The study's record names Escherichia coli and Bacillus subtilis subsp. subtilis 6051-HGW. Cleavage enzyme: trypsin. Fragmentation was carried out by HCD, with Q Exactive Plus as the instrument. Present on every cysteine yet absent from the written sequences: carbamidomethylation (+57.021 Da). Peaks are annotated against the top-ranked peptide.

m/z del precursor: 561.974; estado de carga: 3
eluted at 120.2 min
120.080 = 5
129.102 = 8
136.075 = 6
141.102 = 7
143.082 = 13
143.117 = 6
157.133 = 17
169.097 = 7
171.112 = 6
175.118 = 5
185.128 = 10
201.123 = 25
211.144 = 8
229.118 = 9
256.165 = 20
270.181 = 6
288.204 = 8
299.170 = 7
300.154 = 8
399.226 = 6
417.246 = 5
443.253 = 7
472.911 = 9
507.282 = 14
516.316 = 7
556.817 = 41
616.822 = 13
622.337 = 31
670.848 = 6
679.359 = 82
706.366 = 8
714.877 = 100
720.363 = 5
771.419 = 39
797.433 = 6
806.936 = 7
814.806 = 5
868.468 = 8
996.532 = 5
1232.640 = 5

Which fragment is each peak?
[(443.25, "y8++"), (507.28, "y9++ +Q"), (556.82, "y10++ +V"), (622.34, "y11++ +M"), (679.36, "y12++ +N"), (714.88, "y13++ +A"), (771.42, "y14++ +L"), (806.94, "y15++ +A"), (143.08, "b2 +AA"), (256.17, "b3 +L"), (797.43, "y7-NH3"), (399.23, "y7-NH3++"), (868.47, "y8-NH3"), (996.53, "y9-NH3"), (670.85, "y12-NH3++"), (706.37, "y13-NH3++"), (157.13, "int. AL-CO"), (185.13, "int. AL"), (299.17, "int. LAN")]

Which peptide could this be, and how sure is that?
1) AALANMVQAAQNLRRG 99%

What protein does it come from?
5-methyltetrahydropteroyltriglutamate--homocysteine methyltransferase (metE, Q8X8L5, Escherichia coli), residues 738 to 753.

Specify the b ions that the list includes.
b2 and b3.

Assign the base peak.
You are looking at y13++ at m/z 714.877, which corresponds to the last 13 residues (ANMVQAAQNLRRG), charge 2+.

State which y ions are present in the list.
y8, y9, y10, y11, y12, y13, y14 and y15.